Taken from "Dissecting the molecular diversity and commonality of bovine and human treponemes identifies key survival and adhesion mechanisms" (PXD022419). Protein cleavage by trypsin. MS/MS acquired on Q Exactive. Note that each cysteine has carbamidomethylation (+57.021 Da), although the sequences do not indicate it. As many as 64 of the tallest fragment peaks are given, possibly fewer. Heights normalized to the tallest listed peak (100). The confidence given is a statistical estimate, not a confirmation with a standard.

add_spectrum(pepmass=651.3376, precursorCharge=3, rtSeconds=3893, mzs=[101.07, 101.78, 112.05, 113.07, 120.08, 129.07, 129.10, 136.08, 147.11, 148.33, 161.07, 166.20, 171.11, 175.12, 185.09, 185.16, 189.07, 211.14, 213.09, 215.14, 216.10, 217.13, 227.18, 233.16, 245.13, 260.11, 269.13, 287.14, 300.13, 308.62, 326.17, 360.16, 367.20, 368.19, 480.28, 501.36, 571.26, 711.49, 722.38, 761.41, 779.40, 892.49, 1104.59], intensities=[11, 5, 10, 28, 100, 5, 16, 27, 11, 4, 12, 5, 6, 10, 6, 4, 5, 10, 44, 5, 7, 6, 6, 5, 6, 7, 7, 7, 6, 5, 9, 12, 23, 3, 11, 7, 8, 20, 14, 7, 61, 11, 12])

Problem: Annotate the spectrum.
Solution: 147.11 = y1+ +K, 367.20 = y3+ +GY, 480.28 = y4+ +I, 326.17 = y6++ +GN, 722.38 = y7+ +A, 779.40 = y8+ +G, 892.49 = y9+ +L, 189.07 = b2+ +GM, 260.11 = b3+ +A, 129.10 = y1-H2O+, 571.26 = b6-NH3+, 161.07 = a2+, 101.07 = int. GA-CO, 129.07 = int. GA, 171.11 = int. LG, 185.09 = int. PD-CO, 213.09 = int. PD, 215.14 = int. TL, 216.10 = int. NT, 217.13 = int. FP-CO, 227.18 = int. LI, 245.13 = int. FP, 287.14 = int. ANT, 300.13 = int. GAGN, 360.16 = int. FPD, 120.08 = immonium F, 136.08 = immonium Y

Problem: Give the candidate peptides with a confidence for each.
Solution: GMANTLIFPDLGAGNIGYK
P(correct): 99%

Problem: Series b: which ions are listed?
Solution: b2 and b3.

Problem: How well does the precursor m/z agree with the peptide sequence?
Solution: Calculated m/z: 651.3364; error: +1.9 ppm.

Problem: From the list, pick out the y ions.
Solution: y1, y3, y4, y6, y7, y8 and y9.

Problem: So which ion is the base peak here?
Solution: m/z 120.08 is assigned as immonium F, that is, the immonium ion of phenylalanine.